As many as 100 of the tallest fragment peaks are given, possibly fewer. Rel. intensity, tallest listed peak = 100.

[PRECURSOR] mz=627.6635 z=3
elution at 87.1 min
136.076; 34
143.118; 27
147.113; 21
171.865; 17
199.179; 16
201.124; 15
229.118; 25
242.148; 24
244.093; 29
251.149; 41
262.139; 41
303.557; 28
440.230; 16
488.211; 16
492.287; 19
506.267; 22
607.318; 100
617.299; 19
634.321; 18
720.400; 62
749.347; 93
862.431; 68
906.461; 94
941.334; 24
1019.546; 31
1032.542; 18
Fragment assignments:
147.11  y1
262.14  y2
506.27  y4
634.32  y5
749.35  y6
862.43  y7
1032.54  y9
251.15  b2
492.29  b4
607.32  b5
720.40  b6
906.46  b8
1019.55  b9
617.30  y5-NH3
201.12  internal ID-CO
229.12  internal ID
242.15  internal LQ
244.09  internal DQ
Call: HLQIDIEGLIDQMIDK
P(correct): 0.99
Molecular formula: C82H137N21O27S
Precursor mass error: -1.4 ppm
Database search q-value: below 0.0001
From protein: Diaphanous related formin 1 (DIAPH1, A0ABI0NVG4)
Organism: Bos taurus
Precursor neutral mass: 1879.969 Da
Order taken from the database: H1-L2, Q3-I4, M13-I14

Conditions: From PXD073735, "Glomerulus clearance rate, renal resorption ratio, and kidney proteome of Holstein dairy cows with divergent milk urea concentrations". Species of origin: Bos taurus. Sample details: strain: German Holstein; material: kidney cortex and medulla; medium: total mixed ration, 15% crude protein. The proteins were cleaved with trypsin. Measured on Q Exactive HF.